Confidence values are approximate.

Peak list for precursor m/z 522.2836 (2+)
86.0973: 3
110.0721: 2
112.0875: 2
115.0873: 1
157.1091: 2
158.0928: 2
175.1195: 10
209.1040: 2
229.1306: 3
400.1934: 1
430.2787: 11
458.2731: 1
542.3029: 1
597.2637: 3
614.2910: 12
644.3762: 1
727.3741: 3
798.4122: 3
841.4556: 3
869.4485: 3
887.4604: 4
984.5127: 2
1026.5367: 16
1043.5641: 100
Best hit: RGGEVDLAAR - 99%
Modifications: none
Calculated mass: 1042.5520 Da
Precursor error: +0.7 ppm
Explained intensity: 87%
Species: Streptomyces rimosus
Neutral mass: 1042.553 Da
Residues the ladder does not order: G2-E4, V5-D6
Labelled peaks:
1043.5641 → parent+
614.2910 → b6+
430.2787 → y4+
175.1195 → y1+
887.4604 → y9+
798.4122 → b8+
86.0973 → L/I immonium
727.3741 → b7+
869.4485 → b9+
597.2637 → b6-NH3+
229.1306 → y2-NH3+
841.4556 → a9+
158.0928 → y1-NH3+
112.0875 → R-NH3 immonium
157.1091 → y1-H2O+
644.3762 → y6+
400.1934 → b4+

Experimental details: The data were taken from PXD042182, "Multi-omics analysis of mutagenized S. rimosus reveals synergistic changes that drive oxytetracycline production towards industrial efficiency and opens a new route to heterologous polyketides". The sample was taken from Streptomyces rimosus subsp. rimosus. The sample: material: cells. The digestion used trypsin. Note that the instrument was Q Exactive HF. Fragment peaks have been charge-reduced to 1+ wherever their charge could be determined.